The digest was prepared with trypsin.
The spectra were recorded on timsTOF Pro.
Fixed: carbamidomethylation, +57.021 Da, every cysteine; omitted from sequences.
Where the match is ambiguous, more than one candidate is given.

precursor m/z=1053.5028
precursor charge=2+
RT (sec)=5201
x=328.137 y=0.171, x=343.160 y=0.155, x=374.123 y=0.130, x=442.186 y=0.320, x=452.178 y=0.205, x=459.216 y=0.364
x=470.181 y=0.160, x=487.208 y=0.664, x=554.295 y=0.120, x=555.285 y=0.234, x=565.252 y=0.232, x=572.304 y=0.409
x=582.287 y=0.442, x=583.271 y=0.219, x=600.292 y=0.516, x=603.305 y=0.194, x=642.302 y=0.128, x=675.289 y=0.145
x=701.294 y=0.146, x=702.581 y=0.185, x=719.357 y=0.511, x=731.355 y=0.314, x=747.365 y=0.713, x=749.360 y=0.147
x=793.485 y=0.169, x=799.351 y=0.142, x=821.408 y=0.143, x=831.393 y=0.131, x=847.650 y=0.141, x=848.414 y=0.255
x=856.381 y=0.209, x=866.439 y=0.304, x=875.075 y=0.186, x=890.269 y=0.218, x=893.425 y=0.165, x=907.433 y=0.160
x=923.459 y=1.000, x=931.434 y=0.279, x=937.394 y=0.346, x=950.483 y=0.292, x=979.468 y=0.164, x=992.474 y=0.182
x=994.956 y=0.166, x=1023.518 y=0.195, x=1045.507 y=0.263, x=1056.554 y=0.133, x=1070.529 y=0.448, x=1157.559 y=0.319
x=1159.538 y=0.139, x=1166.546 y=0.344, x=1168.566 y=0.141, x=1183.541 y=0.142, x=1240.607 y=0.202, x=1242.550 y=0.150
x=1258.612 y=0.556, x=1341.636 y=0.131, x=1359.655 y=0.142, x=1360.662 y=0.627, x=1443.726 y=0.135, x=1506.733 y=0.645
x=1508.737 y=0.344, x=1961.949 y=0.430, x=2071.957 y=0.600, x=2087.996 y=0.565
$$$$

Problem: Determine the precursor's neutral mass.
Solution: The expression (m/z − 1.00728) × 2 evaluates to 2104.991 Da.

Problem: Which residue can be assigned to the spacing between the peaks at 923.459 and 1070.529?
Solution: Spacing 147.070 -> phenylalanine (F), residue mass 147.068.

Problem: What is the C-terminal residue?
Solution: Lysine (K)

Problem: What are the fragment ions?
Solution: 866.439 y7 | 923.459 y8 | 1070.529 y9 | 1157.559 y10 | 1258.612 y11 | 1359.655 y12 | 1506.733 y13 | 1961.949 y17 | 374.123 b4 | 487.208 b5 | 600.292 b6 | 747.365 b7 | 848.414 b8 | 1183.541 b11 | 1240.607 b12 | 1341.636 y12-H2O | 470.181 b5-NH3 | 582.287 b6-H2O | 583.271 b6-NH3 | 831.393 b8-NH3 | 931.434 b9-H2O | 1166.546 b11-NH3 | 459.216 a5 | 572.304 a6 | 343.160 int. NDL

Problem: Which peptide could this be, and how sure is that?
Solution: SGNDLIFTTSFGFM[+15.9949]NPTLK 0.99

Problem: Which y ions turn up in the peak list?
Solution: y7, y8, y9, y10, y11, y12, y13 and y17.